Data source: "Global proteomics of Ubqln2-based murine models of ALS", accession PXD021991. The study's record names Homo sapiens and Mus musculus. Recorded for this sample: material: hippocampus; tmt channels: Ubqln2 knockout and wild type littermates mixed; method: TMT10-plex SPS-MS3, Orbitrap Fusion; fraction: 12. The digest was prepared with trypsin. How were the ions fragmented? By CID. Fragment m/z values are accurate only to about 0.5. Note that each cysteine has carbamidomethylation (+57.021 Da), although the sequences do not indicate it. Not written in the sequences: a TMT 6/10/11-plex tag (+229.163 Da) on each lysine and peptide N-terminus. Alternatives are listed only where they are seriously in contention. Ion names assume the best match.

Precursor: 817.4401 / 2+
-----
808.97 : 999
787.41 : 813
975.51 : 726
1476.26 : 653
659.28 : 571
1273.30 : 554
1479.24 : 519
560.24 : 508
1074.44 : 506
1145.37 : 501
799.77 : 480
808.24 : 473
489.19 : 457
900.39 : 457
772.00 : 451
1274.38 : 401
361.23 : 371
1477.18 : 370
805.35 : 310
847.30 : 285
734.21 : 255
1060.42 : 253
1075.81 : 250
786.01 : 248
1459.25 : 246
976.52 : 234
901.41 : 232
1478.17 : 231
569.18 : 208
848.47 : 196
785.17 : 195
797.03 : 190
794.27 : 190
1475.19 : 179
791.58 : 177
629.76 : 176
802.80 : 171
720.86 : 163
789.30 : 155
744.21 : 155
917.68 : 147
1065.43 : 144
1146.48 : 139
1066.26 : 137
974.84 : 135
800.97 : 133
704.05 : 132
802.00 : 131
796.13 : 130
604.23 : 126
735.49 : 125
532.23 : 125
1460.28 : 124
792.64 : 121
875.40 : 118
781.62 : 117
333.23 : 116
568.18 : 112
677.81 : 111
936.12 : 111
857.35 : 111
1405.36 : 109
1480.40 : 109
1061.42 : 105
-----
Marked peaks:
mz,ion
734.21,y6
847.30,y7
975.51,y8
1074.44,y9
1145.37,y10
361.23,b1
489.19,b2
560.24,b3
659.28,b4
787.41,b5
900.39,b6
1060.42,b7
333.23,a1
532.23,a3
808.24,parent-H2O++
848.47,y7 M+1
901.41,b6 M+1
976.52,y8 M+1
1061.42,b7 M+1
1146.48,y10 M+1
Matches:
1) MQAVQLCQSALR	near certain, 99%
Modifications: only the fixed ones
Molecular formula: C65[13C]4H121N20[15N]O20S2
Calculated mass: 1632.8643 Da
Precursor error: +0.8 ppm
Matched intensity: 42%
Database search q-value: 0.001
Protein match: Nesprin-1 (Syne1, Q6ZWR6)
Residues: 5684-5695
Precursor neutral mass: 1632.866 Da
Residues whose order the peaks leave open: Q8-R12